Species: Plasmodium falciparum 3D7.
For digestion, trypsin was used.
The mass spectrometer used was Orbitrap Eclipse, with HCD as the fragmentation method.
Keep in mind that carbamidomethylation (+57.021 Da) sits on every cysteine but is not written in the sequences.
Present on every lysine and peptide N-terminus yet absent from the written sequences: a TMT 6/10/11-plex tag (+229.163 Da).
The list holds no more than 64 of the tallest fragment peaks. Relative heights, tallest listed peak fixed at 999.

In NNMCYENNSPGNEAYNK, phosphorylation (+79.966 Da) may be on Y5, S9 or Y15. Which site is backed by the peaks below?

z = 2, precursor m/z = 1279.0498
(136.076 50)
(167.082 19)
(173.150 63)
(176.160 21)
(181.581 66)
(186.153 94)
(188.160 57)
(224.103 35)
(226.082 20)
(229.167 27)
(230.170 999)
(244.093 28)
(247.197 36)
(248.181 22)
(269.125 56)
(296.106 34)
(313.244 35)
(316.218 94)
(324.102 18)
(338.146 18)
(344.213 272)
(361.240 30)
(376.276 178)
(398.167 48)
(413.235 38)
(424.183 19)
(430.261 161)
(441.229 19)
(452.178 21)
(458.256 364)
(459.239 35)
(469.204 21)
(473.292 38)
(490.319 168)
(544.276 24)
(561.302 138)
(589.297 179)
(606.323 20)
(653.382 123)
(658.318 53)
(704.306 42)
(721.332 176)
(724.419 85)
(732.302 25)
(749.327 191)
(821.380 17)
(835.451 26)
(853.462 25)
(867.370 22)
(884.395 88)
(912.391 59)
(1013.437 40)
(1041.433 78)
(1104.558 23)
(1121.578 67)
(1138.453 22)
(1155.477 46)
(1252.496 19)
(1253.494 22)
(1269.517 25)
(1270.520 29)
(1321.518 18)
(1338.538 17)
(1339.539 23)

Evidence: b5 at 912.391, b7 at 1155.477 and b8 at 1269.517. Fits S9. Does not fit Y5. y3 at 653.382, y4 at 724.419 and y8 at 1121.578 can be explained by S9 but not by Y15. S9 bears the modification, and the peptide is NNMCYENNS(ph)PGNEAYNK.

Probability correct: 99%
Labelled peaks: 136.076 = imm(Y), 226.082 = int. EN-H2O, 230.170 = cleaved tag, 244.093 = int. EN, 269.125 = int. PGN, 296.106 = int. CY-CO, 316.218 = a1, 324.102 = int. CY, 344.213 = b1, 376.276 = y1, 398.167 = int. PGNE, 430.261 = a2, 441.229 = b2-NH3, 458.256 = b2, 469.204 = int. PGNEA, 473.292 = y2-NH3, 490.319 = y2, 589.297 = b3, 653.382 = y3, 721.332 = a4, 724.419 = y4, 732.302 = b4-NH3, 749.327 = b4, 835.451 = y5-H2O, 853.462 = y5, 884.395 = a5, 912.391 = b5, 1013.437 = a6, 1041.433 = b6, 1104.558 = y8-NH3, 1121.578 = y8, 1138.453 = b7-NH3, 1155.477 = b7, 1252.496 = b8-NH3, 1253.494 = b8-NH3 13C, 1269.517 = b8, 1270.520 = b8 13C, 1338.538 = b9-H3PO4, 1339.539 = b9-H3PO4 13C